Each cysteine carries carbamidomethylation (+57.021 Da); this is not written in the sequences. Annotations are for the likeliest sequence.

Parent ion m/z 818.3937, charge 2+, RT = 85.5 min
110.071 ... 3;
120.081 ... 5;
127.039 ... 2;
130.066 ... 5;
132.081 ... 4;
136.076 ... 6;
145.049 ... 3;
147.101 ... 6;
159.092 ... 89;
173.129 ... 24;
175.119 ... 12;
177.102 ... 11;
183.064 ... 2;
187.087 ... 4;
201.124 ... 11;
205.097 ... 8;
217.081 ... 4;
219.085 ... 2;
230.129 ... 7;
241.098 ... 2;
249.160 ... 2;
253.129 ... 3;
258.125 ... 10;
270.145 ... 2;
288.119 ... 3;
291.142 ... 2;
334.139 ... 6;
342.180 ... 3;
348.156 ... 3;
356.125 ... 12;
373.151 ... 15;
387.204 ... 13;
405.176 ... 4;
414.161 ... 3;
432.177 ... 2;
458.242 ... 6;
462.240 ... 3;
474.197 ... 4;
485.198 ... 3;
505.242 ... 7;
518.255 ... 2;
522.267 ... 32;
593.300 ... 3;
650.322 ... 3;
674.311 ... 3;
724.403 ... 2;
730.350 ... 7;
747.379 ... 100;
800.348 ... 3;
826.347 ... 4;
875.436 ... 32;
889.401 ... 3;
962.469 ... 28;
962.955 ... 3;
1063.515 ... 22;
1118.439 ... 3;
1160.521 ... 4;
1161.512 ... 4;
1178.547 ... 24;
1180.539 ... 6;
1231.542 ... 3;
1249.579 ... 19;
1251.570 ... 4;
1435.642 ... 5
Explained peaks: 136.076 is Y immonium | 159.092 is W immonium | 173.129 is a2 | 175.119 is y1 | 201.124 is b2 | 217.081 is internal DT | 230.129 is internal WA-CO | 258.125 is internal WA | 288.119 is internal ADT | 348.156 is internal PSY | 373.151 is internal WAD | 387.204 is b3 | 458.242 is b4 | 474.197 is internal WADT | 505.242 is y4-NH3 | 522.267 is y4 | 593.300 is y5 | 650.322 is y6 | 674.311 is b6 | 730.350 is y7-NH3 | 747.379 is y7 | 800.348 is b8-H2O | 875.436 is y9 | 889.401 is b9 | 962.469 is y10 | 1063.515 is y11 | 1160.521 is y12-H2O | 1161.512 is y12-NH3 | 1178.547 is y12 | 1249.579 is y13 | 1435.642 is y14
Best candidate: SIWADTSGAPGAPSYR
Reliability: 99%
Competing matches: nothing close
Mass error: +2.4 ppm; Explained intensity: 79%; Taxon: Chlamydomonas reinhardtii; Order not fixed by the main ion series: S1-I2, G8-A9, P13-Y15

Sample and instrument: Sample from Chlamydomonas reinhardtii. Sample details: strain: 21gr (CC-1690, mt+); genotype: wild type; material: cilia. Enzyme used for proteolysis: trypsin. Fragmentation was carried out by HCD, with Q Exactive HF as the instrument.